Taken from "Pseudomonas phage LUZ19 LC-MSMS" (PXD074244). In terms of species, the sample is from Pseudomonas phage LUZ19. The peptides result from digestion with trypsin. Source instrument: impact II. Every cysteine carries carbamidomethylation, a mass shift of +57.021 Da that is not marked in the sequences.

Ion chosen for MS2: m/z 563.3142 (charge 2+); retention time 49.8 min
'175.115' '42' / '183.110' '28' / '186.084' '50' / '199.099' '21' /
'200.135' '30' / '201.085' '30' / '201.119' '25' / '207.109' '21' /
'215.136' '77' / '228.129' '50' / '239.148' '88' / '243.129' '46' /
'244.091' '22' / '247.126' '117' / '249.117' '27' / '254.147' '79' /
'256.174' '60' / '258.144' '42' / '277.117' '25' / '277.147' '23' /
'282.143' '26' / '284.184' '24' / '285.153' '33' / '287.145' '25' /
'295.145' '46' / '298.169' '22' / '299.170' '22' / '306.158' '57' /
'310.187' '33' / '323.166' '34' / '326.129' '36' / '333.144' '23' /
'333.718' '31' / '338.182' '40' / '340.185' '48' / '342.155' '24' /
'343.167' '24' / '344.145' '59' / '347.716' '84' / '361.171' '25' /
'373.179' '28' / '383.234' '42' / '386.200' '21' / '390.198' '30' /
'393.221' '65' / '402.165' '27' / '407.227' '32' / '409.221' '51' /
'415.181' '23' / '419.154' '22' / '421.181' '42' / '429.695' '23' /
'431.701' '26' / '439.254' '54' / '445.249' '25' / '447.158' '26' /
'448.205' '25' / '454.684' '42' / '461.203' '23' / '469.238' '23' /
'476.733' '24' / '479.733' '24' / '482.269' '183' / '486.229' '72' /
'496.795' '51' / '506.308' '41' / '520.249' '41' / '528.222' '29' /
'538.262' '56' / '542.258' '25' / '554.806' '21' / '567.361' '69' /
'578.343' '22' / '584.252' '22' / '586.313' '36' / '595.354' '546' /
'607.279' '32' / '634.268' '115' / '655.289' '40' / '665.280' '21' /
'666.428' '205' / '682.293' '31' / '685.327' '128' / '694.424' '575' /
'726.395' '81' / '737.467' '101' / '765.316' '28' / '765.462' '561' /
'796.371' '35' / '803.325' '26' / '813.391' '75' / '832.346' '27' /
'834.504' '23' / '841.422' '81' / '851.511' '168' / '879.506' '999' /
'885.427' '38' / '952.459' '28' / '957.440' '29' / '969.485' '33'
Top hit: VRPELVANLD
ID confidence: 99%
Theoretical neutral mass: 1124.6190 Da | Mass error: -4.5 ppm | Intensity explained: 59% | Cleavages seen: 7 of 9 | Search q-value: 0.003 | Taxon: Pseudomonas phage | Precursor neutral mass: 1124.614 Da
Fragment annotation: 879.506 (b8); 694.424 (b6); 765.462 (b7); 595.354 (b5); 666.428 (a6); 482.269 (b4); 851.511 (a8); 247.126 (y2); 737.467 (a7); 239.148 (b2-NH3); 347.716 (b6++); 567.361 (a5); 256.174 (b2); 344.145 (y3-NH3); 439.254 (internal-PELV); 496.795 (b9++); 340.185 (internal-PEL); 383.234 (b7++); 285.153 (internal-VAN); 361.171 (y3); 415.181 (y4-NH3); 299.170 (internal-ANL); 554.806 (precursor-NH3++)